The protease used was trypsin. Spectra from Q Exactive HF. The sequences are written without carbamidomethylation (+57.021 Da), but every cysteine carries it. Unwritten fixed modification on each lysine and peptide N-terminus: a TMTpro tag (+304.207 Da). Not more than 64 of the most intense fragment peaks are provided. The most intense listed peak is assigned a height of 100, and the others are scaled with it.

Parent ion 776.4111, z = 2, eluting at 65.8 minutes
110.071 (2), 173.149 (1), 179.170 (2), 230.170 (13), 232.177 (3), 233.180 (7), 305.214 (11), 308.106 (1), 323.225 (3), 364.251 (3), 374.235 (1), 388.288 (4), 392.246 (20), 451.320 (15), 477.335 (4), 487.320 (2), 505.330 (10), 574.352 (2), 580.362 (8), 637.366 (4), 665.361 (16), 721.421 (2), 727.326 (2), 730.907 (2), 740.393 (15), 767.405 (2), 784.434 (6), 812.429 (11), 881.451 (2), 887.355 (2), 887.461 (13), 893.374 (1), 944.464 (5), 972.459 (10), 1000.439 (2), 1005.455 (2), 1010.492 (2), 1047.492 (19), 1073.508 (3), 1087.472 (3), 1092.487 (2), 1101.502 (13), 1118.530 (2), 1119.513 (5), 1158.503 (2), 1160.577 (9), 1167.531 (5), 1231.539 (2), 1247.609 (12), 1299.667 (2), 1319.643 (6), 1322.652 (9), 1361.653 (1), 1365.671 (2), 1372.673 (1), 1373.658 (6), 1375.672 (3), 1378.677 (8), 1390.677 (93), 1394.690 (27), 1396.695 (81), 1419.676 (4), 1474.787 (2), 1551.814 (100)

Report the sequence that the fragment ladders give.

The precursor is at m/z 776.4111, its charge is 2+, and its neutral mass is 1550.808 Da.

y fragments, read from the C-terminus, starting with one water and one proton (19.018):
y1 451.320: +432.302 = K(+304.21)
y2 580.362: +129.042 = E
y3 740.393: +160.031 = C(+57.02)
y4 887.461: +147.068 = F
y5 1047.492: +160.031 = C(+57.02)
y6 1160.577: +113.085 = L/I
MH+ minus the last y ion: 391.24 = S with the terminal +304.21

From a start of one proton (1.007), the b ions read from the N-terminal end:
b1 392.246: +391.239 = S with the terminal +304.21
b2 505.330: +113.084 = L/I
b3 665.361: +160.031 = C(+57.02)
b4 812.429: +147.068 = F
b5 972.459: +160.030 = C(+57.02)
b6 1101.502: +129.043 = E
(MH+ - H2O) less the final b ion: 432.30 = K(+304.21)

The matched peptide is SICFCEK, calculated mass 1550.808 Da. The mass differences alone cannot distinguish L from I.

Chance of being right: 99%
Annotation:
- 305.214: intact tag
- 364.251: a1
- 392.246: b1
- 451.320: y1
- 477.335: a2
- 487.320: b2-H2O
- 505.330: b2
- 580.362: y2
- 637.366: a3
- 665.361: b3
- 740.393: y3
- 767.405: parent-H2O(2+)
- 784.434: a4
- 812.429: b4
- 887.461: y4
- 944.464: a5
- 972.459: b5
- 1047.492: y5
- 1073.508: a6
- 1101.502: b6
- 1160.577: y6
- 1551.814: parent